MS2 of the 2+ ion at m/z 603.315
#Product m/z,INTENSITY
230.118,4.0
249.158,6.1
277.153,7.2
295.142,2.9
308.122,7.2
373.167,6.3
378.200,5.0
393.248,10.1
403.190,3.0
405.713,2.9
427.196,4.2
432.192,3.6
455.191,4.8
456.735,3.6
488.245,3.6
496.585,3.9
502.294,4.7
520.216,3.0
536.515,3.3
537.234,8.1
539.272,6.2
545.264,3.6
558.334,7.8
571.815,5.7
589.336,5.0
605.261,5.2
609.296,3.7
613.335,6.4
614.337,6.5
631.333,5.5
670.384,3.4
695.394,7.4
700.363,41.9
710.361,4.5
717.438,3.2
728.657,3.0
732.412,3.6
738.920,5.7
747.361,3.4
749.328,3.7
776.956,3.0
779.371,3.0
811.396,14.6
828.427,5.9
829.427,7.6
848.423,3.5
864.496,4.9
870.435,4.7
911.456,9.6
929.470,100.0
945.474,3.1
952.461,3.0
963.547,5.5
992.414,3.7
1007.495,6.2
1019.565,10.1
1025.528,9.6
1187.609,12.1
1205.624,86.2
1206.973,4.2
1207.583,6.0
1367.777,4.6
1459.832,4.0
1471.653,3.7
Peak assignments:
m/z 393.248: y3
m/z 613.335: y5
m/z 700.363: y6
m/z 828.427: y7
m/z 929.470: y8
m/z 277.153: b2
m/z 378.200: b3
m/z 811.396: y7-NH3
m/z 405.713: y7-H2O++
m/z 911.456: y8-H2O
m/z 456.735: y8-NH3++
m/z 1025.528: y9-NH3
m/z 488.245: b4-H2O
m/z 249.158: a2
m/z 1205.624: p
m/z 308.122: internal SGY
m/z 455.191: internal SGYF
Sequence: YITQSGYFVK - 0.99
Mods: none | Formula: C58H84N12O16 | Intensity explained: 59% | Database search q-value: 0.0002

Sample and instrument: The specimen is from Mus musculus. Cleaved with trypsin. The spectra were recorded on timsTOF Pro. Fragment peaks have been charge-reduced to 1+ wherever their charge could be determined.